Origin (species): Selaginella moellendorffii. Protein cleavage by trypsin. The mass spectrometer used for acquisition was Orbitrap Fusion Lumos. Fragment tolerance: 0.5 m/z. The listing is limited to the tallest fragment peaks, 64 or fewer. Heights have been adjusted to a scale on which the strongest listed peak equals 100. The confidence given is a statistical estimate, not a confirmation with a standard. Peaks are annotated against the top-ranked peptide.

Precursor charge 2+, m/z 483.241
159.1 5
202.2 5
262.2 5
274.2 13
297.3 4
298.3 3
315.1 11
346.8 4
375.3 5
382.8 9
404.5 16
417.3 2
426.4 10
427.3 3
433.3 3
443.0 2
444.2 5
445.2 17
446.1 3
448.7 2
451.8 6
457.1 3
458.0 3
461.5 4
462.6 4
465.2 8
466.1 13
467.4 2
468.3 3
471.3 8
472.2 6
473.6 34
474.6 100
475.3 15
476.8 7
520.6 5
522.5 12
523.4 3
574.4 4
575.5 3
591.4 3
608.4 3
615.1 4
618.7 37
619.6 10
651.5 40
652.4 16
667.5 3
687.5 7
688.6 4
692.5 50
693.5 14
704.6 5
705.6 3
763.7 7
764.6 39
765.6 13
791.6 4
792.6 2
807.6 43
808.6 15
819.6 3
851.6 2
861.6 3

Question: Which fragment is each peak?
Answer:
- p-H2O^2, 474.6
- y5, 651.5
- y6, 764.6
- y5 iso1, 652.4
- y6 iso1, 765.6
- y4, 522.5
- b3, 315.1
- y7^2 or b4-H2O, 426.4
- y6^2, 382.8
- b6-NH3, 687.5
- b6, 704.6
- y2, 262.2
- y3, 375.3
- b2, 202.2
- b7, 791.6
- b3-H2O, 297.3
- b5-NH3, 574.4
- b6 iso1, 705.6
- b5, 591.4
- y4 iso1, 523.4
- b7 iso1, 792.6
- y7, 851.6

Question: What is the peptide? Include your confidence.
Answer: NSLEM(ox)ISR (near certain, 99%)

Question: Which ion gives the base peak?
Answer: It is p-H2O^2 at m/z 474.6: the whole peptide after loss of water.

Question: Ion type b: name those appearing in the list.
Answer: b2, b3, b5, b6 and b7.

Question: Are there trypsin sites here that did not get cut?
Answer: No.